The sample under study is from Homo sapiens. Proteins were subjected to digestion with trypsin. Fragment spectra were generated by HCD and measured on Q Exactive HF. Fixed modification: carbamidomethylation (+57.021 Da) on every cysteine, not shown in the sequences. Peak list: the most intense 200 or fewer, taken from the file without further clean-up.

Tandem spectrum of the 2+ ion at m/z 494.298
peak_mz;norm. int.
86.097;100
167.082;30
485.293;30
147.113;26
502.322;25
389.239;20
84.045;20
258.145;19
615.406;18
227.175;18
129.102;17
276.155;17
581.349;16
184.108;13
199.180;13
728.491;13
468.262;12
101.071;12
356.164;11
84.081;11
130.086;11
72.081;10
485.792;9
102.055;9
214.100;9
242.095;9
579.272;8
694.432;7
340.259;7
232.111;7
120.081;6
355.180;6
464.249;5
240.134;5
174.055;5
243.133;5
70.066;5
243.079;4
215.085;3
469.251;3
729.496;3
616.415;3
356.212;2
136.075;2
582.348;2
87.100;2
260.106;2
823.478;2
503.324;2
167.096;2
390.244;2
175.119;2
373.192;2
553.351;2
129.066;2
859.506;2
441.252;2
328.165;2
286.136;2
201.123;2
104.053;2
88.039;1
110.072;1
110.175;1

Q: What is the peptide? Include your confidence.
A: QMLLLLEK
Certainty: high, 99%
Alternatives: none in contention

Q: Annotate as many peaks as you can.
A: E-H2O immonium (84.045); K-NH3 immonium (84.081); L/I immonium (86.097); L/I immonium iso1 (87.100); a1 (101.071); E immonium (102.055); M immonium (104.053); y1-H2O (129.102); y1-NH3 (130.086); y1 (147.113); internal LL-CO (199.180); internal LL (227.175); a2 (232.111); b2-H2O (242.095); b2-NH3 (243.079); internal LE (243.133); y2-H2O (258.145); b2 (260.106); y2 (276.155); internal LLL (340.259); b3-H2O (355.180); b3-NH3 (356.164); b3 (373.192); y3 (389.239); y3 iso1 (390.244); b4-H2O (468.262); b4-NH3 (469.251); prec-H2O++ (485.293); prec-H2O++ iso1 (485.792); y4 (502.322); y4 iso1 (503.324); b5-H2O (581.349); b5-H2O iso1 (582.348); y5 (615.406); y5 iso1 (616.415); b6-H2O (694.432); y6 (728.491); y6 iso1 (729.496); b7-H2O (823.478)

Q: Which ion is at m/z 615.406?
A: For m/z 615.406, the assignment is y5: the last 5 residues (LLLEK), charge 1+.

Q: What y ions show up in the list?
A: y1, y2, y3, y4, y5 and y6.